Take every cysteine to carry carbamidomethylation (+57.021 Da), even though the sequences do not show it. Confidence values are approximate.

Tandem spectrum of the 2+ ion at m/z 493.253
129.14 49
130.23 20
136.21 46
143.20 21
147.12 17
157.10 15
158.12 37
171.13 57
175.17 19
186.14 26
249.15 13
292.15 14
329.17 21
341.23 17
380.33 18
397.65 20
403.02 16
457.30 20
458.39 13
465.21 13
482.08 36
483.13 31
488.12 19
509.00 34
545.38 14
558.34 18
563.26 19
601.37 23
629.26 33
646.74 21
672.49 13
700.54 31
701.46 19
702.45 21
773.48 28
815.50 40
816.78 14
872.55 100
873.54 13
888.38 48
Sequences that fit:
#1 IGDAATFYK (confident)
Modifications: none; Molecular formula: C46H68N10O14; Monoisotopic mass: 984.4916 Da; Explained intensity: 44%; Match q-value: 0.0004; Measured neutral mass: 984.491 Da
Explained peaks: 129.14 y1-H2O, 136.21 imm. Y, 143.20 a2, 147.12 y1, 171.13 b2, 292.15 y2-H2O, 457.30 y3, 558.34 y4, 629.26 y5, 700.54 y6, 815.50 y7, 872.55 y8, 873.54 y8 13C

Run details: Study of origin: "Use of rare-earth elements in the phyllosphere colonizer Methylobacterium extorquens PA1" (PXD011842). This one is from Methylorubrum extorquens PA1. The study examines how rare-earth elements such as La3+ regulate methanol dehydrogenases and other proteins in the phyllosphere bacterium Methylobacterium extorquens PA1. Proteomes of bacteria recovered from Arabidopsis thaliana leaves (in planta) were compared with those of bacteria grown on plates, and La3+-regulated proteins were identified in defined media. Sample conditions: strain: PA1; material: bacterial cells. Cleaved with trypsin. Which instrument and fragmentation? Orbitrap Fusion and HCD. Fragment masses are of low resolution, good to about 0.5 m/z.